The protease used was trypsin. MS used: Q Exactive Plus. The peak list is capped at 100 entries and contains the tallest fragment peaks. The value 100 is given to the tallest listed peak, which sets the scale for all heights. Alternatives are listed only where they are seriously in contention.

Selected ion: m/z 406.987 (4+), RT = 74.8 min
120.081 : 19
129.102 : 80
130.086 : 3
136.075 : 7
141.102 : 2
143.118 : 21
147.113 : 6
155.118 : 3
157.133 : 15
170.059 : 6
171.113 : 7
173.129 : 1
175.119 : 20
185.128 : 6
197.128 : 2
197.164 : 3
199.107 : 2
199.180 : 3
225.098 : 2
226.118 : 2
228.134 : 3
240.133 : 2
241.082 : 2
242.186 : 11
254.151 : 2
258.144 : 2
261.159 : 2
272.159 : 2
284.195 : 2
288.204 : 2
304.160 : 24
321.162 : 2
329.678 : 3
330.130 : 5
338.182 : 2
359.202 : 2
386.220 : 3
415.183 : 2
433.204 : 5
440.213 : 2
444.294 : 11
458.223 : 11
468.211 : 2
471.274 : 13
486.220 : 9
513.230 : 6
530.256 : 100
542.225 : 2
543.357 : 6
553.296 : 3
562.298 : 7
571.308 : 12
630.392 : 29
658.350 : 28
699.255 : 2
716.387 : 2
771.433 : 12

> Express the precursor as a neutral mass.
1623.919 Da, the result of (m/z minus 1.00728) times 4.

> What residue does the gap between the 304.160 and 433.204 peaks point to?
Taking the difference yields 129.044, in agreement with glutamate (E), residue mass 129.043.

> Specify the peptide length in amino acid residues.
It contains 14 residues.

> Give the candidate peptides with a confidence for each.
IKEEALGLIKPEER (99%)

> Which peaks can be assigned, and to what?
- 175.12: y1
- 304.16: y2
- 433.20: y3
- 530.26: y4
- 658.35: y5
- 329.68: y5(2+)
- 771.43: y6
- 386.22: y6(2+)
- 471.27: y8(2+)
- 242.19: b2
- 571.31: b5
- 513.23: y4-NH3
- 321.16: y5-NH3(2+)
- 553.30: b5-H2O
- 143.12: internal-LG-CO
- 157.13: internal-AL-CO
- 171.11: internal-LG
- 185.13: internal-AL
- 240.13: internal-KE-H2O
- 258.14: internal-KE
- 284.20: internal-LGL
- 330.13: internal-EEA
- 458.22: internal-KEEA

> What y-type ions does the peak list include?
y1, y2, y3, y4, y5, y6 and y8.

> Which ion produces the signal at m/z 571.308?
Ion b5 is the peak at m/z 571.308: the first 5 residues (IKEEA), charge 1+.

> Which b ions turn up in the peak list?
b2 and b5.